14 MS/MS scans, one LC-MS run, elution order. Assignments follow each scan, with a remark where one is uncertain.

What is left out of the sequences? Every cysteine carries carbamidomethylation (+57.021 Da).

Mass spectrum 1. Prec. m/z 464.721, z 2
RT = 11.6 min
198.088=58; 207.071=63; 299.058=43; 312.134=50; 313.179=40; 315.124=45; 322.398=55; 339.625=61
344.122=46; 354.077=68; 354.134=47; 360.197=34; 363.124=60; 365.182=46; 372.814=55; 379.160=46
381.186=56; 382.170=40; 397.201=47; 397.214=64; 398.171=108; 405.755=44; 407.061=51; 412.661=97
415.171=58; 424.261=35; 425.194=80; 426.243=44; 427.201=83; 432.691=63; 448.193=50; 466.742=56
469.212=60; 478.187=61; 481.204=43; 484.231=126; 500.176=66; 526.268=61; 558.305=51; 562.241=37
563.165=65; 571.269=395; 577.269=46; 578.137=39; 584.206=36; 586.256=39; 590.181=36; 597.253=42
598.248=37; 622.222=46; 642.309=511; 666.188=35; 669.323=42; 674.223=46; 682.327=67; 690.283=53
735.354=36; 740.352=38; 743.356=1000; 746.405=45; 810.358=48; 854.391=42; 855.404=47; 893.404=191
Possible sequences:
#1 GQTASSSYK [99%]
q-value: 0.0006
Protein match: Elongation factor P (efp, B8H1A0)
Location: 143-151
Interpreted peaks: y3 (397.21) | b5-H2O (427.20) | y4 (484.23) | y5 (571.27) | y6 (642.31) | y7 (743.36) | y8-NH3 (854.39)

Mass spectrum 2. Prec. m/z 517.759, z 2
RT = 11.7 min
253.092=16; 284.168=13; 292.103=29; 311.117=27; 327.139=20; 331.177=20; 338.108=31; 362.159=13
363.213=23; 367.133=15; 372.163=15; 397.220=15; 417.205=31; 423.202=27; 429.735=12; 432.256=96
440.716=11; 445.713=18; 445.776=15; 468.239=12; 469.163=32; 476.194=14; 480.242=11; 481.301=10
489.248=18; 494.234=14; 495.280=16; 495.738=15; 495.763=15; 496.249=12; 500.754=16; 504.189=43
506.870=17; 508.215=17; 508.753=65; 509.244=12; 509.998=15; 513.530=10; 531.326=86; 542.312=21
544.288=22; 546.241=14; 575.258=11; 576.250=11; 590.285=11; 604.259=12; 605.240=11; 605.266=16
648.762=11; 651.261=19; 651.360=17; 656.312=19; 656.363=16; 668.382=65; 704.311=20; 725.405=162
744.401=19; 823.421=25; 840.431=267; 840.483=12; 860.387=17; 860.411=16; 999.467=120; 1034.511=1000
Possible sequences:
#1 GHDGHVTGVR [99%]
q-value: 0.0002
Protein match: Phenylpropionate dioxygenase ferredoxin reductase subunit (CCNA_03640, A0A0H3CFH7)
Location: 220-229
Interpreted peaks: b3-H2O (292.10) | b4 (367.13) | b8-H2O++ (372.16) | y4 (432.26) | y9-H2O++ (480.24) | y9++ (489.25) | b5 (504.19) | precursor-H2O++ (508.75) | precursor-NH3++ (509.24) | y5 (531.33) | y6-NH3 (651.36) | y6 (668.38) | b7 (704.31) | y7 (725.41) | y8 (840.43) | b9 (860.41) | precursor (1034.51)

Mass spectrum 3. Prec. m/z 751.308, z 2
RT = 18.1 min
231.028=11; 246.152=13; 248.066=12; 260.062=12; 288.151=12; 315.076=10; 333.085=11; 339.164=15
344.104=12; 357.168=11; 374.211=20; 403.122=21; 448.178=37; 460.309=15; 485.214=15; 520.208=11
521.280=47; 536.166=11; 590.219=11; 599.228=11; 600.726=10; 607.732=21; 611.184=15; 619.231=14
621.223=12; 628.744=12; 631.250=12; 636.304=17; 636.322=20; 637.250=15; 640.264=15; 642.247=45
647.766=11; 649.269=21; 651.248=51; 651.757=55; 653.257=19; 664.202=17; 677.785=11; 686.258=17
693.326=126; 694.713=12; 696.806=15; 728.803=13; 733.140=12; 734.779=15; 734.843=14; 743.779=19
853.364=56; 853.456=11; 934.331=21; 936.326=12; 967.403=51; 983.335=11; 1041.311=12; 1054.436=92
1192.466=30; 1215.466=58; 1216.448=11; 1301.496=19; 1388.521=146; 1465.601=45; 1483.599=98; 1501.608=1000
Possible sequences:
#1 ISSCSNCGDFQAR [99%]
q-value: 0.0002
Protein match: Serine--tRNA ligase (serS, B8GX53)
Location: 405-417
Interpreted peaks: y2 (246.15) | b3 (288.15) | int(CGD) (333.09) | y3 (374.21) | b4 (448.18) | y4 (521.28) | y10-NH3++ (599.23) | y10++ (607.73) | b6-H2O (631.25) | y5 (636.30) | y11-H2O++ (642.25) | b6 (649.27) | y11++ (651.25) | y12-NH3++ (686.26) | y6 (693.33) | y7 (853.36) | y8 (967.40) | y9 (1054.44) | y11 (1301.50) | y12 (1388.52) | precursor (1501.61)

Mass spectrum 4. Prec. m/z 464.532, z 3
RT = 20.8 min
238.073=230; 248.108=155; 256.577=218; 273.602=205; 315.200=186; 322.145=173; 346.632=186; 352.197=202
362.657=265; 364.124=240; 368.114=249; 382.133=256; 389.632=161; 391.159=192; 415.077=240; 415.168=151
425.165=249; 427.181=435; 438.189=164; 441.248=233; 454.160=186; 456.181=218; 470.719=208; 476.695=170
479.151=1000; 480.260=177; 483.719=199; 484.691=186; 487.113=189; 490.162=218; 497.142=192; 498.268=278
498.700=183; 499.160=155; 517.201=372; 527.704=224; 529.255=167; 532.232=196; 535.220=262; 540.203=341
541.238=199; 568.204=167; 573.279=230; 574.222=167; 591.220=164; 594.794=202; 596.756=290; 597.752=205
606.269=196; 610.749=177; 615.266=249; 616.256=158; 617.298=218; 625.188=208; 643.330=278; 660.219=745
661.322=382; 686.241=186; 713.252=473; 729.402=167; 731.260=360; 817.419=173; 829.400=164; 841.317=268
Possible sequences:
#1 YEDHDAYGAHTL [80%]
#2 something else [20%]
Interpreted peaks: y3-H2O (352.20) | int(EDH-H2O) (364.12) | int(EDH) (382.13) | y4 (441.25) | y5-H2O (480.26) | y9-H2O++ (483.72) | y5 (498.27) | y10-H2O++ (541.24) | y6-H2O (643.33) | b5 (660.22) | y6 (661.32) | b6-H2O (713.25) | b6 (731.26) | y8-H2O (829.40)

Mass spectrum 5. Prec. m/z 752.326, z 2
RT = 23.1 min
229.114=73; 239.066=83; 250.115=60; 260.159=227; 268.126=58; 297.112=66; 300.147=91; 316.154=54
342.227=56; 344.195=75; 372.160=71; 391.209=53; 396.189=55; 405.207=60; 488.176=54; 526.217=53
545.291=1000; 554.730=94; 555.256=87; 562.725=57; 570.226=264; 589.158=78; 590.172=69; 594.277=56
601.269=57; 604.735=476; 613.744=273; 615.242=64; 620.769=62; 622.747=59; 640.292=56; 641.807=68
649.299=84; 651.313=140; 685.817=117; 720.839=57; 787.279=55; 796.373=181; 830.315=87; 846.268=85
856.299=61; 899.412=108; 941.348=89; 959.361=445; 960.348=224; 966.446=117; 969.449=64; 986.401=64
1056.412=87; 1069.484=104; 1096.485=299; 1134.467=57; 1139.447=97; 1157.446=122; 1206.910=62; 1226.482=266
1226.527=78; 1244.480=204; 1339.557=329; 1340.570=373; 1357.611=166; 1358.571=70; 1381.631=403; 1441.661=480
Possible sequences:
#1 IDAAGGDDDEPTSIQ [85%]
#2 something else [15%]
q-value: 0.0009
Protein match: Lon endopeptidase-related protein (CCNA_00108, A0A0H3C586)
Location: 211-225
Interpreted peaks: y2 (260.16) | y5 (545.29) | b9 (830.32) | b10-H2O (941.35) | b10 (959.36) | b11 (1056.41) | b12-H2O (1139.45) | b12 (1157.45) | b13-H2O (1226.48) | b13 (1244.48) | b14-H2O (1339.56) | b14-H2O isotope (1340.57)

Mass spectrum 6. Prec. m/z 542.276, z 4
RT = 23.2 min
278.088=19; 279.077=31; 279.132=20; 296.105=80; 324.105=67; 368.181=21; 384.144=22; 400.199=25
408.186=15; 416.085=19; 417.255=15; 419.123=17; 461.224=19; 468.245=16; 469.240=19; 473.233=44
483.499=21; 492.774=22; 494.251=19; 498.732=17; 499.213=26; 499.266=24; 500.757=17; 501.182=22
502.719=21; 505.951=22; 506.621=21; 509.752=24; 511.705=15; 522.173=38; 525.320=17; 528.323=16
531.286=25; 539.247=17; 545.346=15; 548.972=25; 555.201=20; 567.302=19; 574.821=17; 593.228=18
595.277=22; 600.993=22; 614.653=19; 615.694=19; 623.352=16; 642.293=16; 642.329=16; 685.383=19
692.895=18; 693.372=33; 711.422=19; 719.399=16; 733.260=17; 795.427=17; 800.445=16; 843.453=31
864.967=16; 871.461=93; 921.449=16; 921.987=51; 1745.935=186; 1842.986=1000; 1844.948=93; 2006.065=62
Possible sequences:
#1 CYPTENRPPEIVPGRPQR [75%]
#2 something else [25%]
Interpreted peaks: a2 (296.11) | b2 (324.11) | y13+++ (505.95) | y14+++ (548.97) | y10++ (574.82) | y11++ (623.35) | y12-NH3++ (692.90) | y6-NH3 (693.37) | y15-NH3++ (864.97) | y16++ (921.99) | y15 (1745.94) | y16 (1842.99) | y17 (2006.07)

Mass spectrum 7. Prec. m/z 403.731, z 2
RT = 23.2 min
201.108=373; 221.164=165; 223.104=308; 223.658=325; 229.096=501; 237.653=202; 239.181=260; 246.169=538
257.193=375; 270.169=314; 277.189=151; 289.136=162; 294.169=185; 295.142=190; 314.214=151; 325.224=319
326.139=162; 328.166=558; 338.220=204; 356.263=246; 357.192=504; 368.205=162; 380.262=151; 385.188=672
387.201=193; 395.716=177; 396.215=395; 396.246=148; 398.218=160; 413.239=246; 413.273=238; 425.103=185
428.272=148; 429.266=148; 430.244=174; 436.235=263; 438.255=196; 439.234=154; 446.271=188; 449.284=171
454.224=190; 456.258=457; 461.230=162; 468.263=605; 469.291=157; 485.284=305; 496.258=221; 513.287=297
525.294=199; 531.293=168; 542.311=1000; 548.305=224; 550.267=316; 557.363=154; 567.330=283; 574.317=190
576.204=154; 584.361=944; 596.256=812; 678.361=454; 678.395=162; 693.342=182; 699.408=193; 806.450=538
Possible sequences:
#1 KKPMVGF [90%]
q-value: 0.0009
Protein match: Succinate--CoA ligase [ADP-forming] subunit alpha (sucD, A0A0H3C3C4)
Location: 231-237
Interpreted peaks: y2 (223.10) | b2-H2O (239.18) | b2 (257.19) | b4-NH3 (468.26) | b4 (485.28) | y5 (550.27) | b5-NH3 (567.33) | b5 (584.36) | y6 (678.36) | precursor (806.45)

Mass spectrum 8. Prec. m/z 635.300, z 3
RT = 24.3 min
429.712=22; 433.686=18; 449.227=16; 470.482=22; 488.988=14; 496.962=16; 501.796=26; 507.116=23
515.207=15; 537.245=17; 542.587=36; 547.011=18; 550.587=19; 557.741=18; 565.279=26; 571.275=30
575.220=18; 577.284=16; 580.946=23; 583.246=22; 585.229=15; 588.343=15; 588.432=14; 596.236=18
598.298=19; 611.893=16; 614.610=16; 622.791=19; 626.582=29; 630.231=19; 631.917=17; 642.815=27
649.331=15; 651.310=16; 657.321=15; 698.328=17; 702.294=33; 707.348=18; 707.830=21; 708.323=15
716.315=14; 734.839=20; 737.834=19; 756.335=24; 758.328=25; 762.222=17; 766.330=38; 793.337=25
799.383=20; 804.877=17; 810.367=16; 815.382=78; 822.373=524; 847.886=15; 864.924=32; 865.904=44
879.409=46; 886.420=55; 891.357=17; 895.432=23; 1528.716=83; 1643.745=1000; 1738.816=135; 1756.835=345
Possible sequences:
#1 LGACHYLAKPSNTDDIE [70%]
#2 something else [30%]
Interpreted peaks: int(PSNTD) (515.21) | int(PSNTDD) (630.23) | b6 (702.29) | b13++ (707.35) | b7 (815.38) | b15++ (822.37) | b8 (886.42) | b14 (1528.72) | b15 (1643.75) | b16-H2O (1738.82) | b16 (1756.84)

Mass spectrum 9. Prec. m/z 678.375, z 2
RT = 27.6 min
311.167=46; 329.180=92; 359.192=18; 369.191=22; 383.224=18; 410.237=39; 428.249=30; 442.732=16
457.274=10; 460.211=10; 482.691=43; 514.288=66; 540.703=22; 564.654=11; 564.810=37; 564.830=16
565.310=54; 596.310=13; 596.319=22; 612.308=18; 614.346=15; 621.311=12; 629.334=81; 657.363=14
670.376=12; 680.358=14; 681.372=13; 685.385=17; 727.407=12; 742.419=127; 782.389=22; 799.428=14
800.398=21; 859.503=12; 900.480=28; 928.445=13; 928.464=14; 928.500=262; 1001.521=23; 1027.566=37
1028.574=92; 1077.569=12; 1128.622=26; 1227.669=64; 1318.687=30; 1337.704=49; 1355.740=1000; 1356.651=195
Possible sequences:
#1 GAVTVWINRPDK [99%]
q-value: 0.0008
Protein match: Methylglutaconyl-CoA hydratase (CCNA_02251, A0A0H3CA75)
Location: 30-41
Interpreted peaks: b4-H2O (311.17) | b4 (329.18) | y3 (359.19) | b5-H2O (410.24) | b5 (428.25) | y8++ (514.29) | y9++ (564.81) | b6-H2O (596.32) | y5-NH3 (612.31) | y10++ (614.35) | y5 (629.33) | b7 (727.41) | y6 (742.42) | y7 (928.50) | y8 (1027.57) | b10-NH3 (1077.57) | y9 (1128.62) | y10 (1227.67) | precursor (1355.74)

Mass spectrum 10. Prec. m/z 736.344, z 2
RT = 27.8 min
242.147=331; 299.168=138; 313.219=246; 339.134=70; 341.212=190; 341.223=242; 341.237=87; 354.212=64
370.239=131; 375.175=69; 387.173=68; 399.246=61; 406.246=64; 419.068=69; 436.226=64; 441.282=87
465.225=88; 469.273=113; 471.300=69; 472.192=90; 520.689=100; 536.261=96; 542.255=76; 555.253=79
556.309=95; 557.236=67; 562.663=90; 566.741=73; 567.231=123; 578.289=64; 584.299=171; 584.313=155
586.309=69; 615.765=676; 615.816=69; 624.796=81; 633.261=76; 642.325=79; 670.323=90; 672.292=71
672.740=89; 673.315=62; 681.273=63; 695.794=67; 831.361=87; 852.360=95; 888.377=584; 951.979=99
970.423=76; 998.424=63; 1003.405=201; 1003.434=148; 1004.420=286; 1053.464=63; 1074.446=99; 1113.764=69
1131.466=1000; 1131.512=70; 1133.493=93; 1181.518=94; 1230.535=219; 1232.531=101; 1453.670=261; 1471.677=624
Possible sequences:
#1 AGLVGADGPTHAGSFD [90%]
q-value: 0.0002
Protein match: 1-deoxy-D-xylulose-5-phosphate synthase (dxs, B8GXC4)
Location: 420-435
Interpreted peaks: b3 (242.15) | b4 (341.22) | a6 (441.28) | b6 (469.27) | a7 (556.31) | y12-H2O++ (557.24) | b7 (584.30) | y13++ (615.77) | y6 (633.26) | y8 (831.36) | y9 (888.38) | y10 (1003.41) | y11 (1074.45) | y12 (1131.47) | y13 (1230.54) | precursor (1471.68)

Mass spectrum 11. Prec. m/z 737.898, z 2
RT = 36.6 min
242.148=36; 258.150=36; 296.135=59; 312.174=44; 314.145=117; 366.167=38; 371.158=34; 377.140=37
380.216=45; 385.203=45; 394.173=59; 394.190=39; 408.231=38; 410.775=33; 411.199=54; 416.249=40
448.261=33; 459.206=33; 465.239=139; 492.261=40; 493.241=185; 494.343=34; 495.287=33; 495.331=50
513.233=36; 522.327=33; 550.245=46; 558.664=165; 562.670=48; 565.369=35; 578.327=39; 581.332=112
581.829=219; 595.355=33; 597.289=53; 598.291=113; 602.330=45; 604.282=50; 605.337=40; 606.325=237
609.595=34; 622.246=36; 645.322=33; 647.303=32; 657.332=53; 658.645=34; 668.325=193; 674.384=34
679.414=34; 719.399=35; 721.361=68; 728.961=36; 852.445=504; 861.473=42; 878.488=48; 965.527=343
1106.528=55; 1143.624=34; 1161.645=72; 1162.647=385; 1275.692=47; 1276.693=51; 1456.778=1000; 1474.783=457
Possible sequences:
#1 QANPVLLAAGYTEK [99%]
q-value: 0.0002
Protein match: Type I secretion outer membrane protein RsaFa (rsaFa, A0A0H3C731)
Location: 250-263
Interpreted peaks: b3-H2O (296.14) | b3 (314.15) | b4-NH3 (394.17) | b4 (411.20) | b5-H2O (492.26) | b5-NH3 (493.24) | int(PVLLAA) (565.37) | y11++ (581.33) | y5 (597.29) | b6-H2O (605.34) | b6-NH3 (606.33) | y6 (668.33) | b7-NH3 (719.40) | y7-H2O (721.36) | y8 (852.45) | b9-NH3 (861.47) | y9 (965.53) | y11-H2O (1143.62) | y11 (1161.65) | y12 (1275.69) | y12 isotope (1276.69) | precursor (1474.78)

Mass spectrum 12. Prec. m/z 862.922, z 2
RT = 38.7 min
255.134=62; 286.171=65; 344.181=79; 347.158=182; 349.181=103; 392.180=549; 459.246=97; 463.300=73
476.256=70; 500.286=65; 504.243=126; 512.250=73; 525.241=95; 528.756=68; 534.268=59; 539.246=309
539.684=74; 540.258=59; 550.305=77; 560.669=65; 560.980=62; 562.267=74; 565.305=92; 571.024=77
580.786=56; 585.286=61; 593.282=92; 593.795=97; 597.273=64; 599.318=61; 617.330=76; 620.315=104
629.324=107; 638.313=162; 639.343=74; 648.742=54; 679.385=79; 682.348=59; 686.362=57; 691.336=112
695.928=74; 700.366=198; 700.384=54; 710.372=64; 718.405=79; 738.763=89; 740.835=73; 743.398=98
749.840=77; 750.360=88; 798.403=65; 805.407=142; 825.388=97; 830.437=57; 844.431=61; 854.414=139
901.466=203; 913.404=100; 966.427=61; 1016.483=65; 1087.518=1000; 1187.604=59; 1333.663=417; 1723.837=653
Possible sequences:
#1 DLYFVADGTGGHVFAR [99%]
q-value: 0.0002
Protein match: Endolytic murein transglycosylase (mltG, A0A0H3C7B6)
Location: 316-331
Interpreted peaks: b3 (392.18) | b4 (539.25) | y12-NH3++ (585.29) | y12++ (593.80) | b5-H2O (620.32) | b5 (638.31) | y6 (686.36) | b6-H2O (691.34) | y7 (743.40) | y15++ (805.41) | y8 (844.43) | precursor-NH3++ (854.41) | y9 (901.47) | y10 (1016.48) | y11 (1087.52) | y13 (1333.66)

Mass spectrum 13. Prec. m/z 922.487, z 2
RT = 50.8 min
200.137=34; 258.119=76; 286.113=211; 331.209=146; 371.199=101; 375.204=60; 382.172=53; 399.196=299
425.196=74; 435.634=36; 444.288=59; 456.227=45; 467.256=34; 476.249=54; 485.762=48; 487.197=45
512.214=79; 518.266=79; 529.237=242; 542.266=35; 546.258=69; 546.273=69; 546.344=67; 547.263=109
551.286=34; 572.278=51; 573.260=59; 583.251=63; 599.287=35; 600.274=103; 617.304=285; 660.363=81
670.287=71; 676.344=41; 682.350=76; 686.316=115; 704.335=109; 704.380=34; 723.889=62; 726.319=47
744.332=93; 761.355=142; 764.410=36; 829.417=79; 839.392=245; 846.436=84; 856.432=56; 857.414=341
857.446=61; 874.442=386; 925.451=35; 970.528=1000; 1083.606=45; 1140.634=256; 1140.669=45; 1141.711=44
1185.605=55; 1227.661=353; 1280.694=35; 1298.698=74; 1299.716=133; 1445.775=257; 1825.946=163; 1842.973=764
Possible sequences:
#1 GNNLFASGLPNVDTLGVR [99%]
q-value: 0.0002
Protein match: Carboxypeptidase G2 (CCNA_01677, A0A0H3C8N3)
Location: 350-367
Interpreted peaks: a3 (258.12) | b3 (286.11) | y3 (331.21) | int(NLF) (375.20) | b4-NH3 (382.17) | b4 (399.20) | y4 (444.29) | y9++ (485.76) | b5-NH3 (529.24) | b5 (546.27) | b6-H2O (599.29) | b6-NH3 (600.27) | b6 (617.30) | y6 (660.36) | a7 (676.34) | b7-H2O (686.32) | b7 (704.34) | b8-NH3 (744.33) | b8 (761.36) | b9-H2O (856.43) | b9-NH3 (857.41) | b9 (874.44) | y9 (970.53) | y10 (1083.61) | y11 (1140.63) | y12 (1227.66) | y13-H2O (1280.69) | y13 (1298.70) | y14 (1445.78)

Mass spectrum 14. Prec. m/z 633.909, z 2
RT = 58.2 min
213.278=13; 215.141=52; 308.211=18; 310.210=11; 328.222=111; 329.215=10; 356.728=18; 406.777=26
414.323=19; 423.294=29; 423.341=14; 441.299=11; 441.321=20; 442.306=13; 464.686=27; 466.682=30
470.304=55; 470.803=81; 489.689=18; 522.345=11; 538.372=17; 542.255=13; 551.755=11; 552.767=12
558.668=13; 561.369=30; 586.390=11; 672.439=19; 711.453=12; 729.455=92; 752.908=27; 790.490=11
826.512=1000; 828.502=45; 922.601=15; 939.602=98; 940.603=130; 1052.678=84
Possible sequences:
#1 TLILPGLTGLLR [90%]
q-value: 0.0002
Protein match: Acyl-CoA dehydrogenase (CCNA_03184, A0A0H3CAZ0)
Location: 12-23
Interpreted peaks: b2 (215.14) | b3-H2O (310.21) | b3 (328.22) | b4-H2O (423.29) | b4 (441.30) | y9++ (470.30) | y6 (672.44) | y7-H2O (711.45) | y7 (729.46) | y8 (826.51) | y9 (939.60) | y10 (1052.68)

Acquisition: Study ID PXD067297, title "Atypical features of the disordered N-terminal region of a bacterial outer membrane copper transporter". Taxonomy: Caulobacter vibrioides NA1000. The proteins had been digested by trypsin. Instrument of acquisition: timsTOF Pro.